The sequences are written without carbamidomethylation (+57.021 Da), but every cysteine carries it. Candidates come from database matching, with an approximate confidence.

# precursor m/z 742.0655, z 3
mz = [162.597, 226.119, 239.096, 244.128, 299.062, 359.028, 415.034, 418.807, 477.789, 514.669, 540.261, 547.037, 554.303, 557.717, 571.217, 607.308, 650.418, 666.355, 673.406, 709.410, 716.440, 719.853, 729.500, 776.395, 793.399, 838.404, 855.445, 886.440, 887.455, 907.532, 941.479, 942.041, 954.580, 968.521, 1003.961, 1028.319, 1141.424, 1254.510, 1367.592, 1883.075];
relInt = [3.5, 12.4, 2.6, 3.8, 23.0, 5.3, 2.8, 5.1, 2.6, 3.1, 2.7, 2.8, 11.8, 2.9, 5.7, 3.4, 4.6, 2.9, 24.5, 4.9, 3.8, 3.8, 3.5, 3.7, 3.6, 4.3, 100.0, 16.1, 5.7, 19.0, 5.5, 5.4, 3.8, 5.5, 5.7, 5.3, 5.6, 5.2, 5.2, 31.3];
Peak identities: y6 at 673.406; y9 +PAL at 954.580; y9 2+ at 477.789; y14 2+ at 716.440; y17 2+ +PER at 907.532; b2 +DK at 244.128; b10 2+ at 607.308; b13 2+ +GPA at 719.853; b14 2+ +L at 776.395; y18-H3PO4 at 1883.075; y18-H3PO4 2+ at 942.041; b2-H2O at 226.119; precursor-H3PO4 3+ at 709.410
Hits:
1. DKS(+79.97)PERPPLLGPALPPGFKK, fairly confident
Modified residues: phosphorylation on S3
Chemical formula: C100H163N26O29P
Monoisotopic mass: 2223.1817 Da
Mass error: -3.2 ppm
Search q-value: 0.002
Order not shown by the fragments: D1-K2, P4-R6, P7-L10, P12-A13, P15-K20

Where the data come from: Sample origin: Carassius carassius. Recorded for this sample: material: brain; extract: phosphopeptides (TiO2 enrichment). The sample was digested using trypsin. Spectra from Q Exactive.